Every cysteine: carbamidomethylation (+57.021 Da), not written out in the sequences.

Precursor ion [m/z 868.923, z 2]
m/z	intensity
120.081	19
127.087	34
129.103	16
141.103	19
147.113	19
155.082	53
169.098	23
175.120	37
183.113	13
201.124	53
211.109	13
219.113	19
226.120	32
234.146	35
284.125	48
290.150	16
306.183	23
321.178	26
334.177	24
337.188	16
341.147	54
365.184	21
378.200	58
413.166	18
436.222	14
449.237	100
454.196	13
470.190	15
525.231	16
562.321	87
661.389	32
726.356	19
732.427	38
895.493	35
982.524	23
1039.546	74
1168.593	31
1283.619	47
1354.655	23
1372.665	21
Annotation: 127.087 (int(GP-28)), 129.103 (y1-18), 141.103 (int(PA-28)), 147.113 (y1), 155.082 (int(GP)), 169.098 (int(PA)), 201.124 (a2), 211.109 (b2-18), 226.120 (int(GPA)), 234.146 (y2), 284.125 (int(PAD)), 321.178 (y3), 334.177 (int(YAV)), 341.147 (int(GPAD)), 365.184 (b4-18), 378.200 (y4), 413.166 (int(PADQ(deam))), 436.222 (b5-18), 449.237 (y5), 470.190 (int(PADQ(deam)G)), 562.321 (y6), 661.389 (y7), 726.356 (y15^2+), 732.427 (y8), 895.493 (y9), 982.524 (y10), 1039.546 (y11), 1168.593 (y12), 1283.619 (y13), 1354.655 (y14)
Best hit: EVGPADQ(deam)GSYAVIAGSSK
Confidence: high
Mods: deamidation on Q7; Monoisotopic mass: 1735.8265 Da; Share of listed intensity explained: 85%; Source protein: Myosin-binding protein C, cardiac-type (MYBPC3, Q14896); Position in protein: 70-87; Organism: Homo sapiens; Measured neutral mass: 1735.831 Da; Residues whose order the peaks leave open: E1-G3

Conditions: Organism(s): Homo sapiens. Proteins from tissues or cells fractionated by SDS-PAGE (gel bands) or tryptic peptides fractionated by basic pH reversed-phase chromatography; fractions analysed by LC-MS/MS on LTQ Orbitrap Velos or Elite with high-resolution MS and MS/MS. The sample: clinical group: histologically normal; time: adult; material: heart; extract: basic reversed-phase peptide fractionation; method: basic reversed-phase fractionation, LTQ Orbitrap Velos; fraction: 25. Protease: trypsin. Fragmentation method: HCD.